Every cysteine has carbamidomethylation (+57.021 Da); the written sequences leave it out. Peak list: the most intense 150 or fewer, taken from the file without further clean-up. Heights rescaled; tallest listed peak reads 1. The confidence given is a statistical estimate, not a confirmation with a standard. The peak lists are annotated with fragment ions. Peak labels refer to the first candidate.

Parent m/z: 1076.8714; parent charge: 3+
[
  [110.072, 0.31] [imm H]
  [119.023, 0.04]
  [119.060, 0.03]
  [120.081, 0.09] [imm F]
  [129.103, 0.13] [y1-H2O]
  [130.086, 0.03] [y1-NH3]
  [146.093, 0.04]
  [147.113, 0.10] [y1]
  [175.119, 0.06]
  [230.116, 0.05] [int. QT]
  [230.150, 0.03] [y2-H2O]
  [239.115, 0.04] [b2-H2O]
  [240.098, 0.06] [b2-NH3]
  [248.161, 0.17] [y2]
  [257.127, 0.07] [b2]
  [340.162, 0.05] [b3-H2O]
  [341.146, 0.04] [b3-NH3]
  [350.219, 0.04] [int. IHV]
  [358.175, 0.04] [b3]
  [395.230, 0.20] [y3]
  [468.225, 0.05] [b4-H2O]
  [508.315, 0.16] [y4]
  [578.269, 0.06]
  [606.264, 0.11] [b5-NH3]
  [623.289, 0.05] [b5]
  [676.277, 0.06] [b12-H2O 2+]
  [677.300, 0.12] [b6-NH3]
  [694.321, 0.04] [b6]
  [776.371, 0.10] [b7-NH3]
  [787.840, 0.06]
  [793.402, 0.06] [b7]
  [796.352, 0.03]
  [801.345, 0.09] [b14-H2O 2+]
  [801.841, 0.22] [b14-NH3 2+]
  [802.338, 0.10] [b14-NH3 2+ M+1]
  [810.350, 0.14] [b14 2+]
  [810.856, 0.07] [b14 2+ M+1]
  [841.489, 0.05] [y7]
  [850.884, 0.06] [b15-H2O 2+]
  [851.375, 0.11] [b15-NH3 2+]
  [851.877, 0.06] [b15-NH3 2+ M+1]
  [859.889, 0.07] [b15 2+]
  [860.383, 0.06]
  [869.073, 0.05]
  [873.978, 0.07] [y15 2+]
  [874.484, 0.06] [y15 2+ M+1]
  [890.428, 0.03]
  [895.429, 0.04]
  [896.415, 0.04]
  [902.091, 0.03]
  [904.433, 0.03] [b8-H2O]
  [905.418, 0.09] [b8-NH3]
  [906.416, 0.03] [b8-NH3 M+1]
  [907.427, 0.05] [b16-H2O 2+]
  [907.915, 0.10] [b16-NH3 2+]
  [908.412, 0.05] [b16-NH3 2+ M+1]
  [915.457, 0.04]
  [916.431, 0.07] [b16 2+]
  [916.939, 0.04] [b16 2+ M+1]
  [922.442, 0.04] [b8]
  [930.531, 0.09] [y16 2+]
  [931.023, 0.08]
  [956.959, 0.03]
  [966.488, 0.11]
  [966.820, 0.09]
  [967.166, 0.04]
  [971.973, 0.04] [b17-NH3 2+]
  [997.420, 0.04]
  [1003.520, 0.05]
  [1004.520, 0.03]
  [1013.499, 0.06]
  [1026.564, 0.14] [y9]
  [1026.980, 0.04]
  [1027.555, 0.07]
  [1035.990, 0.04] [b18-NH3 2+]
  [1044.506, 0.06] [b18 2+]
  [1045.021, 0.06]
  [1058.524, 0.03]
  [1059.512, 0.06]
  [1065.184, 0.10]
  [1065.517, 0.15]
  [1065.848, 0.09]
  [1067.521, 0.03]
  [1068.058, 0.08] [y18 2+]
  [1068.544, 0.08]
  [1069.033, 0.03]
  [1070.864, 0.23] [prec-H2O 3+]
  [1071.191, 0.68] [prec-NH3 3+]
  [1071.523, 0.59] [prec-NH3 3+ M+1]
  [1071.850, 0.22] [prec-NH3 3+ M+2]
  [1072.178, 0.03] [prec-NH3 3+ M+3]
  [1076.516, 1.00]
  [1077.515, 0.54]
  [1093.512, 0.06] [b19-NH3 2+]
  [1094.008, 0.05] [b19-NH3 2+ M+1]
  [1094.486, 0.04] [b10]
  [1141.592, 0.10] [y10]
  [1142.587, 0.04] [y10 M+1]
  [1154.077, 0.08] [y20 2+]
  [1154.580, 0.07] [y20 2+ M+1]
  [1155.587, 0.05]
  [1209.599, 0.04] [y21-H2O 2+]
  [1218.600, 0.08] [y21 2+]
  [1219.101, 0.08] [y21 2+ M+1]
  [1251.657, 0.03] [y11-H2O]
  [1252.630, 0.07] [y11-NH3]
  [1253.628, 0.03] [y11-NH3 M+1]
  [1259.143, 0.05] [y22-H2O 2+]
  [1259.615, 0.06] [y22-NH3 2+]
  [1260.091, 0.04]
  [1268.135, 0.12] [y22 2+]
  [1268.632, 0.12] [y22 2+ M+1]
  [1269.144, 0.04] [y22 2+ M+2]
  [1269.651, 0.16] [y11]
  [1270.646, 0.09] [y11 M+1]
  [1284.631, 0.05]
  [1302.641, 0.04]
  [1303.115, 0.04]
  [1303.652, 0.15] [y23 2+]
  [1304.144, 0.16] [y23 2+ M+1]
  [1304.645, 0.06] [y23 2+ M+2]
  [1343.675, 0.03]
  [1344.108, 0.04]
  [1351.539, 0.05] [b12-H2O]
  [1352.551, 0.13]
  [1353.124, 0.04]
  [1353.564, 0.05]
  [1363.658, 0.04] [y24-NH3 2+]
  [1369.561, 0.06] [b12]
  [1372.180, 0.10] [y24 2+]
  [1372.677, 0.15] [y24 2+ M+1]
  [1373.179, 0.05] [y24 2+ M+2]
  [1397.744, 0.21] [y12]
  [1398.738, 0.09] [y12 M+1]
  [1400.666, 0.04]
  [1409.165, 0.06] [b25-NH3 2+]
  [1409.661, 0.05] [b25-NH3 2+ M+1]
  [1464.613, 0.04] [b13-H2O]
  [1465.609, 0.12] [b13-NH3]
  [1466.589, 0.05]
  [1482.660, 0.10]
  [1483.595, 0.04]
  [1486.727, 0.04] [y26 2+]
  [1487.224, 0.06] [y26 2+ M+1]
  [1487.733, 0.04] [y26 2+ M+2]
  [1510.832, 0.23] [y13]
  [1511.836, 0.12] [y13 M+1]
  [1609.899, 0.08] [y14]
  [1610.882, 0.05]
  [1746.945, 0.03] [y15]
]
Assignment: QQTQHAVEGDCDIHVLKQDGQFSVLFTK (confidence 0.99)
Formula: C140H218N40O46S | Monoisotopic mass: 3227.5670 Da | Matched intensity: 69% | Bond coverage: 21 of 27 | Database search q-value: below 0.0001 | Protein: Alpha-2-HS-glycoprotein (AHSG, P12763) | Protein positions: 104-131 | Neutral mass: 3227.592 Da

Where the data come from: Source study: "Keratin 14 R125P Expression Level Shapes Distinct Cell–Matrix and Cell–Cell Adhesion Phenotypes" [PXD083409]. The sample derives from Homo sapiens. Recorded for this sample: material: integrin adhesion complexes from keratinocytes; time: 72 h culture; extract: DTBP-crosslinked integrin adhesion complex isolation, in-gel trypsin digestion. The protein sample was treated with trypsin for digestion. The peptides were measured on Q Exactive HF.